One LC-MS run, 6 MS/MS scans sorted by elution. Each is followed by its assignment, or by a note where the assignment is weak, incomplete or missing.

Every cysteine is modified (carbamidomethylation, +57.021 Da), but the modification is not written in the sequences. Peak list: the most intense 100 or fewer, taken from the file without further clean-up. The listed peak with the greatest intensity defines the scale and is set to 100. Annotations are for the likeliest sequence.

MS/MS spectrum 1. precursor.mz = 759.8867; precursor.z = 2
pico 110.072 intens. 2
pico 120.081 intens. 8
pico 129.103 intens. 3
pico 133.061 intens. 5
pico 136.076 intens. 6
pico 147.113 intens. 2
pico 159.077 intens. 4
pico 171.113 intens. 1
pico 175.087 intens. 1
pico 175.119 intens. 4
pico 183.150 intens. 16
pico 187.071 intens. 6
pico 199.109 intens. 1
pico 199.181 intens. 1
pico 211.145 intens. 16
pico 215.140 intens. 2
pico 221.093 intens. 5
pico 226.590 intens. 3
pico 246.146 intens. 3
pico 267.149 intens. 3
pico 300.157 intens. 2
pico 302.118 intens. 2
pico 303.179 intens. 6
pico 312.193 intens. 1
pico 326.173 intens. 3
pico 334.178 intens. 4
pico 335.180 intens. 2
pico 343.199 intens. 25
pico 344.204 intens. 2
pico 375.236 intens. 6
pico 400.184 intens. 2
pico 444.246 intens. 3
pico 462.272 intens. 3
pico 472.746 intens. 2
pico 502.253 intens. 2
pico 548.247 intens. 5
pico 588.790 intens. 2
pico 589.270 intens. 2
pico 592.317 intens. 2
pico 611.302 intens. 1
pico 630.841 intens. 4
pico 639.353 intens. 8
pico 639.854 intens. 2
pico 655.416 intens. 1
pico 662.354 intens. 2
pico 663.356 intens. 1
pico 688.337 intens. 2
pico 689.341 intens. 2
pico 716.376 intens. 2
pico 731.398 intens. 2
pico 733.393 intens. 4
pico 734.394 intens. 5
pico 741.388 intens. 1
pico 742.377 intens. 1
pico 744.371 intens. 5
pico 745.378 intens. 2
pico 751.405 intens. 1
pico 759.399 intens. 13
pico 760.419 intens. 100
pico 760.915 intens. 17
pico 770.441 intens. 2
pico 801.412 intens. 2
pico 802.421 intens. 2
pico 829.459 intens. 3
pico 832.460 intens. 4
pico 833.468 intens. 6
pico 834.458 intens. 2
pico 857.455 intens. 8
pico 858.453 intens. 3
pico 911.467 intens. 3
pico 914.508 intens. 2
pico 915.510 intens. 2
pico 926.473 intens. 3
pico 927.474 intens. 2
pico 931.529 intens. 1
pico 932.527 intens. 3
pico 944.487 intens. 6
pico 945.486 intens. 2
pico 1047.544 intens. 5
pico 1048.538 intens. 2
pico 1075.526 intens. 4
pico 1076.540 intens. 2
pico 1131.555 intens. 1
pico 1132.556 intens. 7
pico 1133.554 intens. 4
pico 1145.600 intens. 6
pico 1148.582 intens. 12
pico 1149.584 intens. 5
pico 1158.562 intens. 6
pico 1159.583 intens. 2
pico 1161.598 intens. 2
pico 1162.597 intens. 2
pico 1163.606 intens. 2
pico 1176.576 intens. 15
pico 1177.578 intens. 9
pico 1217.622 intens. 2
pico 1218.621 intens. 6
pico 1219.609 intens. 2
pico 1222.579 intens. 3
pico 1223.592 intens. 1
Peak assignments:
- 133.061: y1+
- 246.146: y2+
- 343.199: y3+
- 444.246: y4+
- 548.247: b4+
- 744.371: b6+
- 857.455: b7+
- 944.487: b8+
- 472.746: b8++
- 1075.526: b9+
- 1176.576: b10+
- 588.790: b10++
- 326.173: y3-NH3+
- 926.473: b8-H2O+
- 1158.562: b10-H2O+
- 716.376: a6+
- 829.459: a7+
- 1148.582: a10+
- 312.193: int. TPL
- 120.081: Imm-F
- 344.204: y3+ iso1
- 745.378: b6+ iso1
- 858.453: b7+ iso1
- 927.474: b8-H2O+ iso1
- 945.486: b8+ iso1
- 1149.584: a10+ iso1
- 1177.578: b10+ iso1
Peptide call: RDFEPVLSMTPLN [0.99]
Calculated mass: 1517.7548 Da | Cleavages seen: 8 of 12 | Protein's organism: Arabidopsis thaliana | Observed mass: 1517.759 Da | Peptide ends: one end was not made by the enzyme

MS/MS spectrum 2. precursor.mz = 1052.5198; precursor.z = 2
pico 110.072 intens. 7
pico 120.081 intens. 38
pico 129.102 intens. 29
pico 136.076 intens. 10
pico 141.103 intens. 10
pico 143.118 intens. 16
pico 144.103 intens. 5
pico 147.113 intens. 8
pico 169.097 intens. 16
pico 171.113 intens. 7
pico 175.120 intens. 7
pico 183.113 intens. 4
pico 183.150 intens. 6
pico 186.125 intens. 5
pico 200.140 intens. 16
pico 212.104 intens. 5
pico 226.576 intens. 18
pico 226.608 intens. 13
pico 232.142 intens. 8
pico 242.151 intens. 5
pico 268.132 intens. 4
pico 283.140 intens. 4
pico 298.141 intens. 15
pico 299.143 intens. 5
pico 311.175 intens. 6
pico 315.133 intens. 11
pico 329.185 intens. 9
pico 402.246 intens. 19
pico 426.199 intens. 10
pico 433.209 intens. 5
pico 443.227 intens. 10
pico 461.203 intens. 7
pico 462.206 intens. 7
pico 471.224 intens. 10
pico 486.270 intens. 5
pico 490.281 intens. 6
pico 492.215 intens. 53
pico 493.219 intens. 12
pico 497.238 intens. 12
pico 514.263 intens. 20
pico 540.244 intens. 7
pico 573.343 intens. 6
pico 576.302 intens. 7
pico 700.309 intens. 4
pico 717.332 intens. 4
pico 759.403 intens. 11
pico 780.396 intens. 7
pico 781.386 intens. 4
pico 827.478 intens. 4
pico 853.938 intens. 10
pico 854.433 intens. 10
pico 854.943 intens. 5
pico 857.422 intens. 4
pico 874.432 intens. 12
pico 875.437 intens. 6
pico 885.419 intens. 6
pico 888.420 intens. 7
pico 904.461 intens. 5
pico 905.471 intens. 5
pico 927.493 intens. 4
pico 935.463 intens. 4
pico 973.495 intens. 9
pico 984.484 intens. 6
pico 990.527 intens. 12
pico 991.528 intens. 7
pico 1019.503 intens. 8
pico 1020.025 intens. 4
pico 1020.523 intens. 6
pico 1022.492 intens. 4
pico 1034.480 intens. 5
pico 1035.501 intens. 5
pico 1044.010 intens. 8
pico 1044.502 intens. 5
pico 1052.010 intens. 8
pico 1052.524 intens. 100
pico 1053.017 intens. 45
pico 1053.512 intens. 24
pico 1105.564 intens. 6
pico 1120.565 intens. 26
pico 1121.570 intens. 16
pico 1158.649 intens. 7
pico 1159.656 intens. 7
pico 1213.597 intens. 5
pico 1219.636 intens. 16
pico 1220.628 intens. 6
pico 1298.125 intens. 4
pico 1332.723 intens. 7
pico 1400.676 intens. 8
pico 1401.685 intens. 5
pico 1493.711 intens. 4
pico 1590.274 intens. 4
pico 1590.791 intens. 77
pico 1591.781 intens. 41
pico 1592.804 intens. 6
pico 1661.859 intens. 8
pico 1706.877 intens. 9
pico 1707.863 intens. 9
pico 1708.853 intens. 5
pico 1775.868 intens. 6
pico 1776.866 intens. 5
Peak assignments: -
Peptide call: none found
Observed mass: 2103.025 Da

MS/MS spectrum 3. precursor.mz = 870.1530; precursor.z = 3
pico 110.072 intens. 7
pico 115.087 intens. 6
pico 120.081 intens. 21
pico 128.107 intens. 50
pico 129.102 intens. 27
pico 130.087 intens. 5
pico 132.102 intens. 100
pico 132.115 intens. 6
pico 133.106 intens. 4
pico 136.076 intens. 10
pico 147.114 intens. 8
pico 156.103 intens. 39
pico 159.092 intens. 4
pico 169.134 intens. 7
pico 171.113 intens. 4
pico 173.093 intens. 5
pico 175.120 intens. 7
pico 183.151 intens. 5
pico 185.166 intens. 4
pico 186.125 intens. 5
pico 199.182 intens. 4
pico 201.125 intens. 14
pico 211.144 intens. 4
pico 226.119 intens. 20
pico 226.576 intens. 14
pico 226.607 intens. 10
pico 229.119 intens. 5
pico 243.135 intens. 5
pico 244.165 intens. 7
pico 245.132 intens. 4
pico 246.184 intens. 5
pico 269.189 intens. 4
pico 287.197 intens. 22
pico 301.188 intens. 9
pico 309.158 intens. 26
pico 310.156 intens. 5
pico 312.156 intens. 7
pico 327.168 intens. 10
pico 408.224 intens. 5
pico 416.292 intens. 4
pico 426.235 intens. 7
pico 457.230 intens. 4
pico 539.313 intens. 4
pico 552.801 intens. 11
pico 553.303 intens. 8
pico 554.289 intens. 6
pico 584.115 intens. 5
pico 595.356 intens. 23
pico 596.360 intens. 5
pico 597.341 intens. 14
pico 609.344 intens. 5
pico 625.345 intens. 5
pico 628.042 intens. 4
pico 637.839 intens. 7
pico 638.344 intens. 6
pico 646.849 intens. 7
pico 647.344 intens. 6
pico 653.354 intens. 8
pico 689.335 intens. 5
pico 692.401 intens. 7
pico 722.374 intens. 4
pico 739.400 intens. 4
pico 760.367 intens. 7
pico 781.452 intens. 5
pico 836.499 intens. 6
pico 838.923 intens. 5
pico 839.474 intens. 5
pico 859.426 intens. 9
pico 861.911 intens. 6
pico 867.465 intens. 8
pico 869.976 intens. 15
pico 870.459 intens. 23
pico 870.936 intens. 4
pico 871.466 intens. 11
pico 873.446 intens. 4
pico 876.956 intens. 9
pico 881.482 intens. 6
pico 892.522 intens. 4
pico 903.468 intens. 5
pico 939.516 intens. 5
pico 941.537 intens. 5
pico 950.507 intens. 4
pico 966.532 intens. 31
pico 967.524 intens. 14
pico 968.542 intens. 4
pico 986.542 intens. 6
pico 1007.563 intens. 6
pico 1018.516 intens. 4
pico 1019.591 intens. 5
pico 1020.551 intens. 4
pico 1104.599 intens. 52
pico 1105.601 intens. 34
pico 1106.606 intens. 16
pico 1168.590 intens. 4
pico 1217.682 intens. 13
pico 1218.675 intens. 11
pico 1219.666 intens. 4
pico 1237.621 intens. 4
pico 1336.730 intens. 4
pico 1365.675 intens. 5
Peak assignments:
- 147.114: y1+
- 246.184: y2+
- 416.292: y4+
- 692.401: y6+
- 892.522: y8+
- 1104.599: y10+
- 552.801: y10++
- 1217.682: y11+
- 609.344: y11++
- 867.465: b8+
- 966.532: b9+
- 646.849: b12++
- 129.102: y1-H2O+
- 130.087: y1-NH3+
- 637.839: b12-H2O++
- 950.507: b18-NH3++
- 309.158: int. PQT-H2O
- 312.156: int. PVD
- 327.168: int. PQT
- 426.235: int. VPQT
- 457.230: int. VDIE
- 653.354: int. PVDIEV
- 120.081: Imm-F
- 553.303: y10++ iso1
- 638.344: b12-H2O++ iso1
- 647.344: b12++ iso1
- 1105.601: y10+ iso1
- 1106.606: y10+ iso2
Peptide call: ANKPVDIEVPQTVLPDTVFEAVVK [0.90]
Calculated mass: 2607.4160 Da | Cleavages seen: 10 of 23 | Protein's organism: Arabidopsis thaliana | Observed mass: 2607.437 Da | Peptide ends: one end was not made by the enzyme

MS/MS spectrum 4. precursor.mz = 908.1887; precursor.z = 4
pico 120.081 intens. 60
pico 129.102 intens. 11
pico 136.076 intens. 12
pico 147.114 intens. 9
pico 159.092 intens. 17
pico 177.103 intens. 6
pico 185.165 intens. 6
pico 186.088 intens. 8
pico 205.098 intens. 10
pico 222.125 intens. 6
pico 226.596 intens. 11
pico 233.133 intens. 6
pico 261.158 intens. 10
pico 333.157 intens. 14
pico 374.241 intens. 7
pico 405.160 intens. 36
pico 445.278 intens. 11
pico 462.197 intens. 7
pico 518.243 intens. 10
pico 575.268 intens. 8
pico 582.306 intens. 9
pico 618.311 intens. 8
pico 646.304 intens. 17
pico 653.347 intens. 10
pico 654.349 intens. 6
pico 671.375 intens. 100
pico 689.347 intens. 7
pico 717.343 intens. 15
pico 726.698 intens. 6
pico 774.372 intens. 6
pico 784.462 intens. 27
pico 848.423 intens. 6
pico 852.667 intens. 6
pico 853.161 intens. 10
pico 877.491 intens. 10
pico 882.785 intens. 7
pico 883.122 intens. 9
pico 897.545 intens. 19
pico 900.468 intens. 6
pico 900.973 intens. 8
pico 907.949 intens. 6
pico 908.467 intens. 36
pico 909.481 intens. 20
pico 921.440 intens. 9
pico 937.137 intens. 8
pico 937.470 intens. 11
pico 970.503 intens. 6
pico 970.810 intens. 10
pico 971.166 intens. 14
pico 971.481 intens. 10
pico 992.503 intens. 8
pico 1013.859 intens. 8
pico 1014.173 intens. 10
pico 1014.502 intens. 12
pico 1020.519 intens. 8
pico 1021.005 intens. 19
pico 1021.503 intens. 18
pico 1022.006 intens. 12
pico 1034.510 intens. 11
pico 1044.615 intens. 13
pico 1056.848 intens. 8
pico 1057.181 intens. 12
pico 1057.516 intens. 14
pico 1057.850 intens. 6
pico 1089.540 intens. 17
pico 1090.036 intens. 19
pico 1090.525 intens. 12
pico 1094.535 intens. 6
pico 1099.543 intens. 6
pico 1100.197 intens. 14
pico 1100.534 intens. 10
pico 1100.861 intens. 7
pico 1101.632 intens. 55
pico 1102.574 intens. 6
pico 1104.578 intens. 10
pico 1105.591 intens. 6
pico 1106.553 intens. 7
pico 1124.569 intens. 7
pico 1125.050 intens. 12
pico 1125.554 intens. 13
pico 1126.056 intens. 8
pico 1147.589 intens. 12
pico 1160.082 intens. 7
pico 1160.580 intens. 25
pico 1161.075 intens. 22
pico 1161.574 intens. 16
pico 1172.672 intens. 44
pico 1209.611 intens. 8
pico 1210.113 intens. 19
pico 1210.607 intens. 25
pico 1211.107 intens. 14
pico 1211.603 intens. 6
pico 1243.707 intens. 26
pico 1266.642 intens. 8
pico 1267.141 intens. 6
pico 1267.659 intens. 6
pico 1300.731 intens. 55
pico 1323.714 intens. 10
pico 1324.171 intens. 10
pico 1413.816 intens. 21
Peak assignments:
- 992.503: y16++
- 1021.005: y17++
- 1089.540: y18++
- 726.698: y18+++
- 1125.050: y19++
- 1160.580: y20++
- 1210.113: y21++
- 1266.642: y22++
- 882.785: y23+++
- 937.137: y24+++
- 970.810: y25+++
- 1056.848: y27+++
- 205.098: b2+
- 333.157: b3+
- 462.197: b4+
- 848.423: b22+++
- 177.103: a2+
- 120.081: Imm-F
- 136.076: Imm-Y
- 883.122: y23+++ iso1
- 937.470: y24+++ iso1
- 1021.503: y17++ iso1
- 1022.006: y17++ iso2
- 1057.181: y27+++ iso1
- 1057.516: y27+++ iso2
- 1057.850: y27+++ iso3
- 1090.036: y18++ iso1
- 1125.554: y19++ iso1
- 1126.056: y19++ iso2
- 1161.075: y20++ iso1
- 1161.574: y20++ iso2
- 1210.607: y21++ iso1
- 1211.107: y21++ iso2
- 1211.603: y21++ iso3
- 1267.141: y22++ iso1
Peptide call: FGQEEETYNIVAAHGYFGRLIFQ[+0.9840]YASFNNSR [0.35]; or FGQEEETYNIVAAHGYFGRLIFQYASFN[+0.9840]NSR [0.20]; or FGQEEETYNIVAAHGYFGRLIFQYASFNN[+0.9840]SR [0.15]; or FGQEEETYNIVAAHGYFGRLIFQYASFNNSR[+0.9840] [0.10]; or something else [0.20]
These differ only in where the modification sits.
Observed mass: 3628.726 Da

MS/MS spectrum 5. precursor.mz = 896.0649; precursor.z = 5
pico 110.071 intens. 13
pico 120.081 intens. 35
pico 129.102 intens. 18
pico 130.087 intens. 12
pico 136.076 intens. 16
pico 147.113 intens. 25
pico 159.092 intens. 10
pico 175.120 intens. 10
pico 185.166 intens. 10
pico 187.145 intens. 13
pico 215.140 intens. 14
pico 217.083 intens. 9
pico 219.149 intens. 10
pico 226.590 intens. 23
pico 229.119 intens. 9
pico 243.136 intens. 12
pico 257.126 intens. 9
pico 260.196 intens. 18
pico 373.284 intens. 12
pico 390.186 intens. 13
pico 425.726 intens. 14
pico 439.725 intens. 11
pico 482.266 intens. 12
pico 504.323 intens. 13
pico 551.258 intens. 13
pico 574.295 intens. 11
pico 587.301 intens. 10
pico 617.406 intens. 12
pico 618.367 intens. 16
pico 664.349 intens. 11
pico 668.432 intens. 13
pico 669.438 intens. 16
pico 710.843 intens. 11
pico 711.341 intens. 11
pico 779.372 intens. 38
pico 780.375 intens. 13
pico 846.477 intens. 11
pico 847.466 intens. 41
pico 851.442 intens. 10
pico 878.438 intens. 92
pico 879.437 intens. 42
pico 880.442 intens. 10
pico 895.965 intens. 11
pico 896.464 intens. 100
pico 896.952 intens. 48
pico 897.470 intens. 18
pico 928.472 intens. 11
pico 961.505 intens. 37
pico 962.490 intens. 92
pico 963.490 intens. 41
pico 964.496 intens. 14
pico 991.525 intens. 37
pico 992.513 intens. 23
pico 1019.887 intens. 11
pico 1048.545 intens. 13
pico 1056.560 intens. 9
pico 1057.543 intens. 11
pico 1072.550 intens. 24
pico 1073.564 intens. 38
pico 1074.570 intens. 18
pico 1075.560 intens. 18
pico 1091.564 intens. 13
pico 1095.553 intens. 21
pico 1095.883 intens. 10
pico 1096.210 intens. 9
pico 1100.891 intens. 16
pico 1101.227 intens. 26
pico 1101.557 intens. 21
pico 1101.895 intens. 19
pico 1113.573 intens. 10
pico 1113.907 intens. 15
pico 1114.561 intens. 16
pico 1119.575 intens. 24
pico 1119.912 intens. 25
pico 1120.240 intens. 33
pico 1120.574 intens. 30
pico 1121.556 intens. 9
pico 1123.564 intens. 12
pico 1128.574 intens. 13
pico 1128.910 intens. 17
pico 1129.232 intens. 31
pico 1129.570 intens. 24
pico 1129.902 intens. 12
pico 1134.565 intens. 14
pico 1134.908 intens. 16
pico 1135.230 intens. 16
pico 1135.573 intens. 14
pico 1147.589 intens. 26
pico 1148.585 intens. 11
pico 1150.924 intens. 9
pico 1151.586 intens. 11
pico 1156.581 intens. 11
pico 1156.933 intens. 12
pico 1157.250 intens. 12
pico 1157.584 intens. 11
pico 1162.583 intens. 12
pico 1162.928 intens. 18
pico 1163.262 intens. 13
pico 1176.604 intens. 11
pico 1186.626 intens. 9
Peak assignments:
- 147.113: y1+
- 260.196: y2+
- 373.284: y3+
- 187.145: y3++
- 504.323: y4+
- 617.406: y5+
- 847.466: y7+
- 962.490: y8+
- 1075.560: y9+
- 1176.604: y10+
- 1119.575: y30+++
- 1162.583: y31+++
- 551.258: b5+
- 664.349: b6+
- 779.372: b7+
- 390.186: b7++
- 878.438: b8+
- 439.725: b8++
- 991.525: b9+
- 710.843: b13++
- 1100.891: b30+++
- 1134.565: b31+++
- 129.102: y1-H2O+
- 130.087: y1-NH3+
- 1057.543: y9-H2O+
- 215.140: int. IT
- 229.119: int. ID
- 243.136: int. LE
- 257.126: int. NAA
- 110.071: Imm-H
- 120.081: Imm-F
- 711.341: b13++ iso1
- 780.375: b7+ iso1
- 879.437: b8+ iso1
- 880.442: b8+ iso2
- 963.490: y8+ iso1
- 964.496: y8+ iso2
- 1101.227: b30+++ iso1
- 1101.557: b30+++ iso2
- 1101.895: b30+++ iso3
- 1119.912: y30+++ iso1
- 1120.240: y30+++ iso2
- 1120.574: y30+++ iso3
- 1134.908: b31+++ iso1
- 1162.928: y31+++ iso1
- 1163.262: y31+++ iso2
Peptide call: LGEHNIDVLEGNEQFINAAKIITHPNFNGNTLDN[+0.9840]DIMLIK [0.50]; or LGEHNIDVLEGNEQFINAAKIITHPNFN[+0.9840]GNTLDNDIMLIK [0.25]; or LGEHNIDVLEGNEQFINAAKIITHPN[+0.9840]FNGNTLDNDIMLIK [0.05]; or LGEHNIDVLEGNEQFINAAKIITHPNFNGN[+0.9840]TLDNDIMLIK [0.05]
These differ only in where the modification sits.
Protein's organism: Sus scrofa | Observed mass: 4475.288 Da

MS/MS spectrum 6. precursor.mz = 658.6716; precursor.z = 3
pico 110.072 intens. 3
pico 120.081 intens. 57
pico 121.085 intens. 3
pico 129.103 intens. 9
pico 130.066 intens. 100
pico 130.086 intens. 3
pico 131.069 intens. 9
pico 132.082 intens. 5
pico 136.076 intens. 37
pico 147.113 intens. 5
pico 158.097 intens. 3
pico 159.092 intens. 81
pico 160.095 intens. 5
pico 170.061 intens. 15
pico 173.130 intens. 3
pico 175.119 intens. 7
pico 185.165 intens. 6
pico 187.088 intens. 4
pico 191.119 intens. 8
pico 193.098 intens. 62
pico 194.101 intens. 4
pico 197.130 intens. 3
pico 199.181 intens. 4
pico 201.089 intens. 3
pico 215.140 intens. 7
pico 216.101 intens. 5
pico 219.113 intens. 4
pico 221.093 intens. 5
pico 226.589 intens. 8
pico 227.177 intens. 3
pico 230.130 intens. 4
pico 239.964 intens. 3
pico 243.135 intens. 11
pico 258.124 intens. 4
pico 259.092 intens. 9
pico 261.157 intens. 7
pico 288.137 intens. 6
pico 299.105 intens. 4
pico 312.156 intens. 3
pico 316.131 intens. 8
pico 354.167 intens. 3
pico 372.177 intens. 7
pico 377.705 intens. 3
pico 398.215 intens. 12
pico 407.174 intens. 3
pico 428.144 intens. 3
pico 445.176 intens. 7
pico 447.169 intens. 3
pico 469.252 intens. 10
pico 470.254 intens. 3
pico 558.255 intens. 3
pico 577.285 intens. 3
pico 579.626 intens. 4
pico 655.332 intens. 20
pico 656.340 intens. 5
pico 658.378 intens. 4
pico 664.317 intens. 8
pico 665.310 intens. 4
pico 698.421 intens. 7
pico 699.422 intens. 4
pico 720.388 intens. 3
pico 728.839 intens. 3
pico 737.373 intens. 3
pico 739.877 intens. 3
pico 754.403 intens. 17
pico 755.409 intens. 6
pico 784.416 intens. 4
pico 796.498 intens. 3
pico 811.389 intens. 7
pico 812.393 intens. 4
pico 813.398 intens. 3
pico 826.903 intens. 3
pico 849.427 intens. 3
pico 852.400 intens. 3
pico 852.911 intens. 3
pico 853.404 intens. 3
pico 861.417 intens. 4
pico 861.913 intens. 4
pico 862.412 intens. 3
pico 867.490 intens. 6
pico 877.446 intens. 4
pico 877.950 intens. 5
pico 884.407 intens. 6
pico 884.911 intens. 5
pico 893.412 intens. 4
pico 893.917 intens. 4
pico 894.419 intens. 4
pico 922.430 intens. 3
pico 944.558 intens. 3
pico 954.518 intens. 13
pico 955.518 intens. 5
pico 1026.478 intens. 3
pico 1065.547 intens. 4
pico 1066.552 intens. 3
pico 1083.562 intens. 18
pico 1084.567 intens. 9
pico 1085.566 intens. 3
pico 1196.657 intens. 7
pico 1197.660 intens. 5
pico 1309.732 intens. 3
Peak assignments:
- 147.113: y1+
- 261.157: y2+
- 398.215: y3+
- 469.252: y4+
- 655.332: y5+
- 754.403: y6+
- 377.705: y6++
- 867.490: y7+
- 954.518: y8+
- 1083.562: y9+
- 1196.657: y10+
- 1309.732: y11+
- 221.093: b2+
- 407.174: b3+
- 129.103: y1-H2O+
- 130.086: y1-NH3+
- 737.373: y6-NH3+
- 1065.547: y9-H2O+
- 193.098: a2+
- 199.181: int. LI-CO
- 215.140: int. EL-CO
- 227.177: int. LI
- 230.130: int. WA-CO
- 243.135: int. EL
- 258.124: int. WA
- 110.072: Imm-H
- 136.076: Imm-Y
- 159.092: Imm-W
- 160.095: Imm-W iso1
- 194.101: a2+ iso1
- 470.254: y4+ iso1
- 656.340: y5+ iso1
- 755.409: y6+ iso1
- 955.518: y8+ iso1
- 1066.552: y9-H2O+ iso1
- 1084.567: y9+ iso1
- 1085.566: y9+ iso2
- 1197.660: y10+ iso1
Peptide call: GYWQELIESIVWAHNK at M+1 [0.60]; or GYWQ[+0.9840]ELIESIVWAHNK [0.20]; or something else [0.20]
A deamidated peptide is hard to tell from a heavier isotope of the unmodified one.
Observed mass: 1972.993 Da (M+1 peak)

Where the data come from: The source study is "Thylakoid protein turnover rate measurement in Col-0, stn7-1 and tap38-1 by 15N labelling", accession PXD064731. Organism: Arabidopsis thaliana. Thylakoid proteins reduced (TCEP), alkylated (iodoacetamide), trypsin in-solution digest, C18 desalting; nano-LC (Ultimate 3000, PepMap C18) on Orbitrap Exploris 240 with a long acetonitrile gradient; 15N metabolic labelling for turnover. The proteins were cleaved with trypsin. MS/MS on Orbitrap Exploris 240, fragmentation by HCD.